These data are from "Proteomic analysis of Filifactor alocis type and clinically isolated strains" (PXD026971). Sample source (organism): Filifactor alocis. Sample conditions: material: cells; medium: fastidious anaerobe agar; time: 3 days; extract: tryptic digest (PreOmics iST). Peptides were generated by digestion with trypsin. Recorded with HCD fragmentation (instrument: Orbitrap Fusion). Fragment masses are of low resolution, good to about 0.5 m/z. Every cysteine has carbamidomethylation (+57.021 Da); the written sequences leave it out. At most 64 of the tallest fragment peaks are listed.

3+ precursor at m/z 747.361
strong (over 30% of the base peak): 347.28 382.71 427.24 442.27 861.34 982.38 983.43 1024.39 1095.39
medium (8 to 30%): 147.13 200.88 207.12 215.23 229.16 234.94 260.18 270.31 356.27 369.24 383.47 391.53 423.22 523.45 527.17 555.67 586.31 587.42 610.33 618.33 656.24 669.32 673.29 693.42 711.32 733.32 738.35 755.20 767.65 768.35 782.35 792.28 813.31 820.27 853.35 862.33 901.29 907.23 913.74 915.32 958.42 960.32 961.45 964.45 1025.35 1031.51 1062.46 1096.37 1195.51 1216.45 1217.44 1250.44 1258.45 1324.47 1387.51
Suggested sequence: RAVDPATAAEYAYQM(+15.99)YYLK (99%)
PTMs: oxidation on M15; Formula: C102H150N24O31S; Calculated monoisotopic mass: 2239.0620 Da; Matched intensity: 50%; Backbone bonds with an ion: 15 of 18; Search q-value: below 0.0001; Protein match: ABC transporter, substrate-binding protein, family 5 (HMPREF0389_00804, D6GQ29); Position in protein: 123-141; Precursor neutral mass: 2239.061 Da; Order taken from the database: R1-D4
Ions assigned: 147.13 -> y1; 260.18 -> y2; 270.31 -> b5 2+; 356.27 -> b7 2+; 423.22 -> y3; 427.24 -> b9 2+; 442.27 -> b4; 586.31 -> y4; 610.33 -> b6; 711.32 -> b7; 733.32 -> y5; 782.35 -> b8; 853.35 -> b9; 861.34 -> y6; 862.33 -> y6 isotope; 964.45 -> b10-H2O; 982.38 -> b10; 983.43 -> b10 isotope; 1024.39 -> y7; 1025.35 -> y7 isotope; 1095.39 -> y8; 1096.37 -> y8 isotope; 1216.45 -> b12; 1258.45 -> y9; 1387.51 -> y10